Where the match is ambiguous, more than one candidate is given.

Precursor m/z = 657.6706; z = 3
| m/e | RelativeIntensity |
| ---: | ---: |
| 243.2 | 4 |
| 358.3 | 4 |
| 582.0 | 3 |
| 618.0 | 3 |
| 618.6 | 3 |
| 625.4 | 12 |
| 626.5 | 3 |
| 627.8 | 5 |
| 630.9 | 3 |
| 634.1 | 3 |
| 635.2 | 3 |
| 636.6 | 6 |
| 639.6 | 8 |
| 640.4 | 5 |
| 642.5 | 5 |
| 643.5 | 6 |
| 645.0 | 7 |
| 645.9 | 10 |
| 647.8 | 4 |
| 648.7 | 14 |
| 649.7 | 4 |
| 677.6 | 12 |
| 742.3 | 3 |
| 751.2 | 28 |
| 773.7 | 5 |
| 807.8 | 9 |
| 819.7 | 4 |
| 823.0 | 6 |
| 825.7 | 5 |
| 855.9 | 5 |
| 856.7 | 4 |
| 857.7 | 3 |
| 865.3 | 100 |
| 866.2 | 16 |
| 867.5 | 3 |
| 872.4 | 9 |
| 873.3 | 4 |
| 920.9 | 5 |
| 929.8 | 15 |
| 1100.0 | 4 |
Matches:
- LEDLFTQWLSLPDTHR (0.99)
Modifications: none | Elemental formula: C90H135N23O27 | Monoisotopic mass: 1969.9898 Da | Precursor mass error: +0.1 ppm | Intensity explained: 54% | Cleavages seen: 7 of 15 | Measured neutral mass: 1969.990 Da | Residues whose order the peaks leave open: T6-L9, S10-L11, P12-R16
Assignments:
625.4 y5
825.7 y7 +SL
677.6 y11(2+)
751.2 y12(2+) +F
807.8 y13(2+) +L
865.3 y14(2+) +D
929.8 y15(2+) +E
243.2 b2 +LE
358.3 b3 +D
626.5 y5 iso1

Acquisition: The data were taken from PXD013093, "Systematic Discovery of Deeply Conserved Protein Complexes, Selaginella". This one is from Selaginella moellendorffii. Recorded for this sample: run type: fraction series; material: green tissue; extract: native protein extract, size exclusion chromatography; fraction: SEC fraction 20. The digest was prepared with trypsin. Measurements were performed with Orbitrap Fusion Lumos as the instrument. MS2 resolution: low (0.5 m/z tolerance).